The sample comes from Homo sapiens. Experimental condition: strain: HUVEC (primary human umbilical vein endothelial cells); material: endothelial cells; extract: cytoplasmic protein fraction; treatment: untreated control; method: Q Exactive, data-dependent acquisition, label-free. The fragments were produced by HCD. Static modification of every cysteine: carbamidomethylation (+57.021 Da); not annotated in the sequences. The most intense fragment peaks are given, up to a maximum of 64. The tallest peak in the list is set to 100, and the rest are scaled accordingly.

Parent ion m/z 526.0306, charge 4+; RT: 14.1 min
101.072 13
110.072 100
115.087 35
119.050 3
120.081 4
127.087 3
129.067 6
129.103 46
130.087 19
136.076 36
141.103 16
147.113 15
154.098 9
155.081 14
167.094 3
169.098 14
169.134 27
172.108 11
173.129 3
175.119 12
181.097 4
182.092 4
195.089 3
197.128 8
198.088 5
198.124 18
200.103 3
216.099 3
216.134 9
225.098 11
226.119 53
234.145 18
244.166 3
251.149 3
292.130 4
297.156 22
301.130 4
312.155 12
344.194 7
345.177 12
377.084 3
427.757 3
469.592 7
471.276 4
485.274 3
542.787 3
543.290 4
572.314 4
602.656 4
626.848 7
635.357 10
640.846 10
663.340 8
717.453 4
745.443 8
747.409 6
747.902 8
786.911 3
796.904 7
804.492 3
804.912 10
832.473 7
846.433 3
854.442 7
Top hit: PQAPVDSHGLRPALHYQSK
Assignment confidence: 0.99
Other candidates: none
Mods: none | Elemental formula: C93H145N29O27 | Monoisotopic mass: 2100.0865 Da | Precursor error: +3.2 ppm | Species: Homo sapiens | Neutral mass: 2100.093 Da | Order not shown by the fragments: P1-Q2, G9-P12, A13-Q17
Labelled peaks:
mz,ion
147.113,y1
234.145,y2
846.433,y7
635.357,y11^2+
469.592,y12^3+
747.409,y13^2+
804.912,y14^2+
854.442,y15^2+
226.119,b2
297.156,b3
129.103,y1-H2O
130.087,y1-NH3
216.134,y2-H2O
344.194,y3-H2O
345.177,y3-NH3
626.848,y11-NH3^2+
198.124,a2
141.103,internal-AP-CO
167.094,internal-HG-CO
169.098,internal-AP
169.134,internal-PV-CO
172.108,internal-QA-CO
195.089,internal-HG
197.128,internal-PV
198.088,internal-QS-H2O
200.103,internal-QA
216.099,internal-QS
225.098,internal-SH
251.149,internal-LH
292.130,internal-YQ
301.130,internal-HY
312.155,internal-PVD
101.072,imm(Q)
110.072,imm(H)
136.076,imm(Y)